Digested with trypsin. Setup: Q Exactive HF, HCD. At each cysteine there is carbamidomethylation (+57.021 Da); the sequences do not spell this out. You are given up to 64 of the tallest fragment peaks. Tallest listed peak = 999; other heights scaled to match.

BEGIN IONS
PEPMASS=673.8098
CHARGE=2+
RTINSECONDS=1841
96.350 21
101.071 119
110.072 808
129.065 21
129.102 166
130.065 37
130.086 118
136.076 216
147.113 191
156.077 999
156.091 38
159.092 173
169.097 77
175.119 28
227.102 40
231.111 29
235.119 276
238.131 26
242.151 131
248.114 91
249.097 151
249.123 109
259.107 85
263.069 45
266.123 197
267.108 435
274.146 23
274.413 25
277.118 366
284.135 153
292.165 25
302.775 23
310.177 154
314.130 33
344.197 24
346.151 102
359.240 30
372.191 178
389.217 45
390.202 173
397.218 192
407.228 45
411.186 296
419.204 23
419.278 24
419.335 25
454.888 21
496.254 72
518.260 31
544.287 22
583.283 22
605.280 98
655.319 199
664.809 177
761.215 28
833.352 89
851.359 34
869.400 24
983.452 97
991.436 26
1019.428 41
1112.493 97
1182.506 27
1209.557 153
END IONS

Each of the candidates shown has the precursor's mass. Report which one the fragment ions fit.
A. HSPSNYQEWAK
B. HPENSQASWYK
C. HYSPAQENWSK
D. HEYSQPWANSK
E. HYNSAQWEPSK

Choice B, HPENSQASWYK. b and y ions matched to peaks: 3 for A, 11 for B, 3 for C, 4 for D and 3 for E.

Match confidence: 99%
Assignments:
* 101.07 = immonium Q
* 110.07 = immonium H
* 129.10 = y1-H2O
* 130.09 = y1-NH3
* 136.08 = immonium Y
* 147.11 = y1
* 159.09 = immonium W
* 235.12 = b2
* 292.17 = y2-H2O
* 310.18 = y2
* 346.15 = b3-H2O
* 496.25 = y3
* 583.28 = y4
* 605.28 = y10++
* 664.81 = precursor-H2O++
* 833.35 = b8-H2O
* 851.36 = b8
* 869.40 = y7
* 983.45 = y8
* 1019.43 = b9-H2O
* 1112.49 = y9
* 1182.51 = b10-H2O
* 1209.56 = y10